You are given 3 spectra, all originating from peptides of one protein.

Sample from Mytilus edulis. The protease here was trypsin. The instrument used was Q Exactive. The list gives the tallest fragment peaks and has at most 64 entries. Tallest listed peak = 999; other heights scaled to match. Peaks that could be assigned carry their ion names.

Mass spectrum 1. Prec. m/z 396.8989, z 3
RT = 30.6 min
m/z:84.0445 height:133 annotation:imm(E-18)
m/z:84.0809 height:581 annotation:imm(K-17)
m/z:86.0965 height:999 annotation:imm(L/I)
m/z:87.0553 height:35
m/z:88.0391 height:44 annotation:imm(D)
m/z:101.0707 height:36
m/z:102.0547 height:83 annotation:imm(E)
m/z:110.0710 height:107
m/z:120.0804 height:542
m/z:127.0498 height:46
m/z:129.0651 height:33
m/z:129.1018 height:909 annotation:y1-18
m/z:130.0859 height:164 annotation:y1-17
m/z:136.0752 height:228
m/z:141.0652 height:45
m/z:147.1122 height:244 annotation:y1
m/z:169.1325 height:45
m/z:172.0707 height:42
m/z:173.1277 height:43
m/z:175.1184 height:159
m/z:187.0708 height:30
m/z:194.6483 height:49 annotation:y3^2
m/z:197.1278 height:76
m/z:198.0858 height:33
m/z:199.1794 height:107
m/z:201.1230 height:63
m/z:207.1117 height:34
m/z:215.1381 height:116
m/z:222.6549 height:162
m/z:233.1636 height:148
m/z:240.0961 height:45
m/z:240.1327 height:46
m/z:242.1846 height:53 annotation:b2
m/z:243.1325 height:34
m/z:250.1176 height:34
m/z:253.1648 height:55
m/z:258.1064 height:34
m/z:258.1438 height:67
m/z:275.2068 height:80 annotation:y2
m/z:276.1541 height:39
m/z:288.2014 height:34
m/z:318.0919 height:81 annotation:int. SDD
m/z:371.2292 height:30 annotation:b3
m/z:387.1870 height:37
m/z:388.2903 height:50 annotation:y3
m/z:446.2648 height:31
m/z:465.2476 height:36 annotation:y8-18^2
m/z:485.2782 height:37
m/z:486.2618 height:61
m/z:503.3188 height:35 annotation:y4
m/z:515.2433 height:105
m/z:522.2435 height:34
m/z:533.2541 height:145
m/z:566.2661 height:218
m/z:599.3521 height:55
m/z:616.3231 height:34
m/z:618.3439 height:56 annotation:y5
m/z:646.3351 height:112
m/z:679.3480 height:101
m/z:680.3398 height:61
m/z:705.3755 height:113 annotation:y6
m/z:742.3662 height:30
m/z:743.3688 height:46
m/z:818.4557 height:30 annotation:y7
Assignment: LKELSDDLKK (confidence 0.99)

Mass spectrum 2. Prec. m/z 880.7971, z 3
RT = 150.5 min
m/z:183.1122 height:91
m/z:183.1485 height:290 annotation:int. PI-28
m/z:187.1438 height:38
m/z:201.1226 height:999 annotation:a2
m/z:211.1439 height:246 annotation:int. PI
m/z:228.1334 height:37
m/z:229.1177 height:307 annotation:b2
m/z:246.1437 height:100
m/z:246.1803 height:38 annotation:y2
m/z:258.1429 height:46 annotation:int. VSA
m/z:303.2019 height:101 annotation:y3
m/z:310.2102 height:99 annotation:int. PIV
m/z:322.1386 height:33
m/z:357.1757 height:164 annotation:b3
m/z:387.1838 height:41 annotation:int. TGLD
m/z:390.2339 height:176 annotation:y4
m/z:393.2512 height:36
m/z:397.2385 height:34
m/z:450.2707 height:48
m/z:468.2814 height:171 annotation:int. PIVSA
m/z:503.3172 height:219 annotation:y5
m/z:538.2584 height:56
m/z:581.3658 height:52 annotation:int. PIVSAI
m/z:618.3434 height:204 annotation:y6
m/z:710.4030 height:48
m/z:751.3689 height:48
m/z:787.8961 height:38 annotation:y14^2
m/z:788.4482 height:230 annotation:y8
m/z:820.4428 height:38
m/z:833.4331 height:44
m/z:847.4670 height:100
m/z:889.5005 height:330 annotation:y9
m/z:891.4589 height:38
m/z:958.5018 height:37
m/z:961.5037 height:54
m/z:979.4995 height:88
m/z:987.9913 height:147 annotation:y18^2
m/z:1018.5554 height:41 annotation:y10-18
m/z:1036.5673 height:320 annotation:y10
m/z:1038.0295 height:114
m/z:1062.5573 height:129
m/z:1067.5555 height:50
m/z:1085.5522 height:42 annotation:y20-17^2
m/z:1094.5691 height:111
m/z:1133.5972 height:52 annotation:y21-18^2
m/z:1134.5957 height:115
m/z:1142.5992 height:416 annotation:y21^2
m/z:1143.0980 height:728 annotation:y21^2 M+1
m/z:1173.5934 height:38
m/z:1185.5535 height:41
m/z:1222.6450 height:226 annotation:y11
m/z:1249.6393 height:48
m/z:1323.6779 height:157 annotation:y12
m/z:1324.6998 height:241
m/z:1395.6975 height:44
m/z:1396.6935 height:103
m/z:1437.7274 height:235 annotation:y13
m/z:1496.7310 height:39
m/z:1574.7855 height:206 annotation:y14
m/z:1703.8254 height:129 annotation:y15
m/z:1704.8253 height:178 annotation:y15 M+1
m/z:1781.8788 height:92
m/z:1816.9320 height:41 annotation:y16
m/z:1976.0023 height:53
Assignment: DLQPIVSAIEHNTWFTGLDLSGVK (confidence 0.99)

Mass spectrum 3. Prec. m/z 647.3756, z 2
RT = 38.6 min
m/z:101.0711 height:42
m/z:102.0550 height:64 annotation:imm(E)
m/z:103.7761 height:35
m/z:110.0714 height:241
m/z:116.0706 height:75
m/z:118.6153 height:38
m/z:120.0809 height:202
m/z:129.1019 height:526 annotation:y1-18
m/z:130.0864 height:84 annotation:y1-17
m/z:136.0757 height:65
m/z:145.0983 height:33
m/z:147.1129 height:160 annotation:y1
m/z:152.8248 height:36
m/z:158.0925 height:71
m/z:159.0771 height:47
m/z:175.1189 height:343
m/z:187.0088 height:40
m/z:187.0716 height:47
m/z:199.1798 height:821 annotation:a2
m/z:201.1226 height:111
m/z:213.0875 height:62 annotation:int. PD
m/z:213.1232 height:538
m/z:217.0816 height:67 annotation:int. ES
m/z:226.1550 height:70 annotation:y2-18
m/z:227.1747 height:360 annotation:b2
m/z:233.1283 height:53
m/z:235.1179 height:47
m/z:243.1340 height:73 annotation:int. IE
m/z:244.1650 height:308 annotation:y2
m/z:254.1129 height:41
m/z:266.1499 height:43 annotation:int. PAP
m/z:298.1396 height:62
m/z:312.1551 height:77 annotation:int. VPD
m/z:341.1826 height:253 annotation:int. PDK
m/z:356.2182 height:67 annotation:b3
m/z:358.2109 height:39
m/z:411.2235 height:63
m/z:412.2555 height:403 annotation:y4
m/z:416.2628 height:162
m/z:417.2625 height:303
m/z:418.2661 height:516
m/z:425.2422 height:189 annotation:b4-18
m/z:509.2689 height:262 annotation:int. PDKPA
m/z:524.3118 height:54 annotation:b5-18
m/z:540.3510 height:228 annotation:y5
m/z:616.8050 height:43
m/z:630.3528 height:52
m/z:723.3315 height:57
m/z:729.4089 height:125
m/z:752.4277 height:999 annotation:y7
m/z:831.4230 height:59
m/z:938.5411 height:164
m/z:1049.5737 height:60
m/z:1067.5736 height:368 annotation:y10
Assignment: IIESVPDKPAPK (confidence 0.99)

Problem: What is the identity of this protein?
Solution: LRRC16 (MEDL_34273, A0A8S3SGV3).

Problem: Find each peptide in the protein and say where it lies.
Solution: DLQPIVSAIEHNTWFTGLDLSGVK (148-171), LKELSDDLKK (694-703), IIESVPDKPAPK (858-869).

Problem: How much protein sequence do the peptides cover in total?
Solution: covered=46; length=1363 residues; coverage=3%